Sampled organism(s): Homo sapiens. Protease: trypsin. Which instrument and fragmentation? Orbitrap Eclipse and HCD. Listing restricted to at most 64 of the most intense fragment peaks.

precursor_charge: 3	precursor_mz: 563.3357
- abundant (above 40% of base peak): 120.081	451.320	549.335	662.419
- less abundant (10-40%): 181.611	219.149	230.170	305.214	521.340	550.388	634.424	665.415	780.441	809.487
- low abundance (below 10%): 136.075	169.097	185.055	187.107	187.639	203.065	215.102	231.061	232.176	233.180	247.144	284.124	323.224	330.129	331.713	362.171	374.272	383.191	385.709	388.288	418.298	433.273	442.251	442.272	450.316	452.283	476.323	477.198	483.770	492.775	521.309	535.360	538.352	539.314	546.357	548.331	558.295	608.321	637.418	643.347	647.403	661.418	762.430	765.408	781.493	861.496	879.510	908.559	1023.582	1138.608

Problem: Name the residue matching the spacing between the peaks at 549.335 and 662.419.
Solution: The peaks are 113.084 apart, matching leucine or isoleucine (L/I) with residue mass 113.084.

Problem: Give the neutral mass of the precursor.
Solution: Neutral mass = 3 × (m/z − 1.00728) = 1686.985 Da.

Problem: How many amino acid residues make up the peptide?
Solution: Number of residues: 9.

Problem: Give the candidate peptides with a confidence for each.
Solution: (+304.21)-PFIFVDDVK(+304.21)
How sure: almost certain, 99%

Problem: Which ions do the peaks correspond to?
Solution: 120.081 imm. F, 187.107 int. VD-CO, 203.065 int. DD-CO, 215.102 int. VD, 219.149 int. FV-CO, 231.061 int. DD, 247.144 int. FV, 305.214 intact tag, 330.129 int. VDD, 362.171 int. FVD, 374.272 a1, 451.320 y1, 477.198 int. FVDD, 521.340 a2, 549.335 b2, 550.388 y2, 634.424 a3, 647.403 y3-H2O, 662.419 b3, 665.415 y3, 762.430 y4-H2O, 780.441 y4, 781.493 a4, 809.487 b4, 861.496 y5-H2O, 879.510 y5, 908.559 b5, 1023.582 b6, 1138.608 b7

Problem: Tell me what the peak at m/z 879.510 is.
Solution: m/z: 879.510 | Ion: y5 | Description: the last 5 residues (VDDVK), charge 1+

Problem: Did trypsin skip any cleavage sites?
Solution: No, none.